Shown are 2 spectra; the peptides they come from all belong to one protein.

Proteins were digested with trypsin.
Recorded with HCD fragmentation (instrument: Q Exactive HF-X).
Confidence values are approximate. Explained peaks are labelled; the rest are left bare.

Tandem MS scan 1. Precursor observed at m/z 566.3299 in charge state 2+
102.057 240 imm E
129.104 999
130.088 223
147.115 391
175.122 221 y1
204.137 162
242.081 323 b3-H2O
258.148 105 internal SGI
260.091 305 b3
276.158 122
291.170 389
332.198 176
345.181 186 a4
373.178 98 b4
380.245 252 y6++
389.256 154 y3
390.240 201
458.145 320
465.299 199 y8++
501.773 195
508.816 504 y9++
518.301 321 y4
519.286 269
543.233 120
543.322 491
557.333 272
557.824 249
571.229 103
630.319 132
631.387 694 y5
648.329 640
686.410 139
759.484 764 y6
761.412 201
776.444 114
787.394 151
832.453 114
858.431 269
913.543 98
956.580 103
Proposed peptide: DSGIKLETLR
Posterior probability: 0.99

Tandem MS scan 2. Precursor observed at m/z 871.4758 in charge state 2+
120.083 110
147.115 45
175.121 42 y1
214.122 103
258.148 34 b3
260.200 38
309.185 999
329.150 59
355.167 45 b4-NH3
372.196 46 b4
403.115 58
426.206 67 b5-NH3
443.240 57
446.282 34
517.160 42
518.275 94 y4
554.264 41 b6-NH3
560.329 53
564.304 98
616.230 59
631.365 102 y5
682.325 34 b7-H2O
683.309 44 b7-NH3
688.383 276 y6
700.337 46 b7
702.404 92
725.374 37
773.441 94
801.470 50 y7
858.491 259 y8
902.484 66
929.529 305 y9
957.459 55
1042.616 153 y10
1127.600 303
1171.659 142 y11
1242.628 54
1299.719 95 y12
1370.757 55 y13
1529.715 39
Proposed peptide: TGVNAQEIAGIGITNQR
Posterior probability: 0.99
Further peaks fit a co-eluting peptide: VNDGDDPQEAAANWIK, charge 2, m/z 871.91; its peaks: y1 = 147.115 | b2 = 214.122 | y2 = 260.200 | b3 = 329.150 | y3 = 446.282 | y4 = 560.329 | b6 = 616.230 | y6 = 702.404 | y7 = 773.441 | y8 = 902.484 | y10 = 1127.600 | y11 = 1242.628 | y14 = 1529.715

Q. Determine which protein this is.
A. Glycerol kinase (glpK, A0A1D2L4W1, Brochothrix thermosphacta).

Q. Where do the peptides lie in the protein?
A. TGVNAQEIAGIGITNQR (67-83), DSGIKLETLR (398-407).

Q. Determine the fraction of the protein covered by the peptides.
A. They cover 5% of the protein, 27 of its 497 residues.